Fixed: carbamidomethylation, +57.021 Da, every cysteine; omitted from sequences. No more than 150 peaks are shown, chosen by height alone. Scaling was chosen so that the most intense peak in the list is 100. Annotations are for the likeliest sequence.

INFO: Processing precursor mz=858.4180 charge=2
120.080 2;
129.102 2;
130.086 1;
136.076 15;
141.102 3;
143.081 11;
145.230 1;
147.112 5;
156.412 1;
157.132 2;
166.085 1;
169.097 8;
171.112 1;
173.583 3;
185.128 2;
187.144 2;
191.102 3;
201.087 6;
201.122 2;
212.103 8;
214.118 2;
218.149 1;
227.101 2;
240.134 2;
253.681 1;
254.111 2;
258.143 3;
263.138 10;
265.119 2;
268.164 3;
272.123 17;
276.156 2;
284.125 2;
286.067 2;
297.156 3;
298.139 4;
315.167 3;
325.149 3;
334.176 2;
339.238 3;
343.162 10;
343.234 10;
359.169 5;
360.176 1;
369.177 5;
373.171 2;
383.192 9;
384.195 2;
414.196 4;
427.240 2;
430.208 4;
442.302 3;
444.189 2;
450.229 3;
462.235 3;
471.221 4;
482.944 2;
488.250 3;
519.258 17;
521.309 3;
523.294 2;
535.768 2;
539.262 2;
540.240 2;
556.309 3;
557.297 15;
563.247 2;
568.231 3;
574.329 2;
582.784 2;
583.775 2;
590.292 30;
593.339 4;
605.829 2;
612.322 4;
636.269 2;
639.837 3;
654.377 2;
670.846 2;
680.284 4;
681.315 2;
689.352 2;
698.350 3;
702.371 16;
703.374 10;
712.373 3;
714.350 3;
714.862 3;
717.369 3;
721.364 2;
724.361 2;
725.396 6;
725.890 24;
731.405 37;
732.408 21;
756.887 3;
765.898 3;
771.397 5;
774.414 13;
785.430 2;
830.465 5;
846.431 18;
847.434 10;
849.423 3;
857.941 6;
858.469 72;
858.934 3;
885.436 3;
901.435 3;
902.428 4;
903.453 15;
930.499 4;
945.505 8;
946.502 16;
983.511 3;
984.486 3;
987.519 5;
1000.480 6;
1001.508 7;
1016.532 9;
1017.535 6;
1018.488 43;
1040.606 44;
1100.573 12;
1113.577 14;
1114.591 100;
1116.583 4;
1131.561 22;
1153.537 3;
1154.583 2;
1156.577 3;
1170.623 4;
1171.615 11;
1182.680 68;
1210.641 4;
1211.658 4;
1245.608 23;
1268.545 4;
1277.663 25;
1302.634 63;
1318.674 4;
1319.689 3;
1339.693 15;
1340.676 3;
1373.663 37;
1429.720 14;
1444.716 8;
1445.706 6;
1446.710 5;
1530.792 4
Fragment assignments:
mz,ion
1302.634,y12
1018.488,y9
1373.663,y13
590.292,y5
1245.608,y11
1131.561,y10
272.123,b3
519.258,y4
903.453,y8
1113.577,y10-H2O
774.414,y7
143.081,b2
343.162,b4
1444.716,y14
1000.480,y9-H2O
147.112,y1
471.221,b6
414.196,b5
698.350,b8
568.231,b7-NH3
462.235,y3
849.423,precursor-H2O 2+
258.143,y2-H2O
315.167,a4
885.436,y8-H2O
714.350,y14-NH3 2+
325.149,b4-H2O
681.315,b8-NH3
276.156,y2
129.102,y1-H2O
444.189,int. AGWE
254.111,b3-H2O
130.086,y1-NH3
Peptide matches:
#1 AAEAAGNLDEAIAGWEK | near certain
Mods: none
Chemical formula: C74H114N20O27
Calculated monoisotopic mass: 1714.8162 Da
Error: +3.0 ppm
Share of listed intensity explained: 30%
Cleavages seen: 14 of 16
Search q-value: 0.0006
From protein: Thioredoxin (APY09_06690, A0A0V8RST4)
Location: 173-189
Species: Schaalia odontolytica
Measured neutral mass: 1714.821 Da
Termini: one end was not made by the enzyme

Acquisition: Origin (species): Schaalia odontolytica. Sample conditions: material: cell wall; medium: brain heart infusion (BHI) broth; time: 24 h growth; extract: mutanolysin-released cell wall proteins. The proteins had been digested by trypsin. MS/MS acquired on Orbitrap Fusion.